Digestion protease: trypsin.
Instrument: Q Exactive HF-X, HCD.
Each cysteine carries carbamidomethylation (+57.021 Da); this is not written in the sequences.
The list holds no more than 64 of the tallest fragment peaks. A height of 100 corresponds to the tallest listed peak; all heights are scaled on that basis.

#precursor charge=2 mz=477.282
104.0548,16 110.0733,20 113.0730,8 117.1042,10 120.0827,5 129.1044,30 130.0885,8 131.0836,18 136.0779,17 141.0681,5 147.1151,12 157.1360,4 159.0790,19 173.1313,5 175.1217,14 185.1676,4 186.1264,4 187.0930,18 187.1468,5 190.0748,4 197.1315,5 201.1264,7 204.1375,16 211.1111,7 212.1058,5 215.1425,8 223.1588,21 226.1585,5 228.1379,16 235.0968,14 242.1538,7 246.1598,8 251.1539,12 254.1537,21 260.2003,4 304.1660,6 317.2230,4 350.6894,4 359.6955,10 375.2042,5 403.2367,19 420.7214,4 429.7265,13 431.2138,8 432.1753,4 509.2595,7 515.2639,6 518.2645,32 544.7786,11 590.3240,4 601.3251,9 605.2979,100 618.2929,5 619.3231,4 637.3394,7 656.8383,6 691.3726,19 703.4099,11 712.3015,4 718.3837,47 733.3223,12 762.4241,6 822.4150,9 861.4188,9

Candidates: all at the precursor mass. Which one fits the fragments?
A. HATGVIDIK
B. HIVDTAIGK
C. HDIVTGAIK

B

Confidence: 99%
Identified fragments:
129.1044	y1-H2O
223.1588	a2
110.0733	immonium H
204.1375	y2
147.1151	y1
251.1539	b2
703.4099	y7
130.0885	y1-NH3
637.3394	b6
317.2230	y3
186.1264	y2-H2O
619.3231	b6-H2O